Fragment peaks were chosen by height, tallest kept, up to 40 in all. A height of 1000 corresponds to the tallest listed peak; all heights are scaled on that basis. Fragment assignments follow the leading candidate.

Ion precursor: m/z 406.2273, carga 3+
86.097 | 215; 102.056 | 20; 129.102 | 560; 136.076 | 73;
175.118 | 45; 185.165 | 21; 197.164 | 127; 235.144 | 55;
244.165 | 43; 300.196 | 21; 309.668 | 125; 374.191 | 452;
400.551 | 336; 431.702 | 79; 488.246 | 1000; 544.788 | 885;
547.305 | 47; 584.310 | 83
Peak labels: y1 +R (175.118), y5^2 (309.668), y6^2 +E (374.191), y7^2 +D (431.702), y8^2 +L (488.246), y9^2 +I (544.788), p-NH3^3 (400.551), imm L/I (86.097), imm E (102.056)
Proposed peptides:
* KILDEGERTR - confident, 99%
Modified residues: none | Monoisotopic mass: 1215.6571 Da | Error: +2.4 ppm | Matched intensity: 75% | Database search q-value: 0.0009 | Species: Pseudomonas putida | Stretches of unproven order: G6-T9

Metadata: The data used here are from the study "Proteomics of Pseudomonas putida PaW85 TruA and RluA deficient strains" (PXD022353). The sample was obtained from Pseudomonas putida KT2440. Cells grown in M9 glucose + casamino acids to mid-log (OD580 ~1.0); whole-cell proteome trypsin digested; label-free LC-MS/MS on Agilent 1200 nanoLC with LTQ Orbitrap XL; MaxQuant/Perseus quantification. Sample details: strain: PaW85 (KT2440 isogenic); material: whole cells; genotype: truA deletion; medium: M9 glucose + casamino acids; time: mid-log phase. Protease used: trypsin. Instrument = LTQ Orbitrap XL.